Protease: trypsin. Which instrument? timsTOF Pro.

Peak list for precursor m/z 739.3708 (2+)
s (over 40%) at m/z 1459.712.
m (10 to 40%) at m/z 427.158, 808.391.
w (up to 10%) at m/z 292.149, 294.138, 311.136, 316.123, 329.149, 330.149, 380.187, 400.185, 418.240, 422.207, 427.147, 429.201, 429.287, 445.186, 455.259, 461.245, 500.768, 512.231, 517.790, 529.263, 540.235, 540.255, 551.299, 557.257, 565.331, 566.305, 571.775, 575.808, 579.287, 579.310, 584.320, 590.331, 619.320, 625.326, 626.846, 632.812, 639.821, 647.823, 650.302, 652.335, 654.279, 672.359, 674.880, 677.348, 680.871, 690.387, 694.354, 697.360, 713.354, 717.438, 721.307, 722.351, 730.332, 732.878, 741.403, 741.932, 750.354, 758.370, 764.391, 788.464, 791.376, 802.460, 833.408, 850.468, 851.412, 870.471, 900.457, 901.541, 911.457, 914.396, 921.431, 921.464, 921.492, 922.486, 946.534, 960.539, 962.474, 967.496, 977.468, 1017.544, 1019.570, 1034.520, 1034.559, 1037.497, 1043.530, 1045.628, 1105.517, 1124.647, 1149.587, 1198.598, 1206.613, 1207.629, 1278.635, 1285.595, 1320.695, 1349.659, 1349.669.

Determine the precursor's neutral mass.
1476.727 Da, where the mass equals 2 times (m/z − 1.00728).

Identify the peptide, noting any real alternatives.
QAEDLLNEFKDR - high, 99%

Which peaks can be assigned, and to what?
y3	418.240
y5	694.354
y6	808.391
y7	921.492
y7(2+)	461.245
y8	1034.559
y8(2+)	517.790
y9	1149.587
y10	1278.635
y10(2+)	639.821
y11	1349.669
b3	329.149
b5	557.257
y6-17	791.376
y8-17	1017.544
b3-18	311.136
b4-17	427.147
b5-17	540.235
b6-18	652.335
b11-18	1285.595
a5	529.263
int. AEDL	429.201

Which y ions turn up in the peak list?
y3, y5, y6, y7, y8, y9, y10 and y11.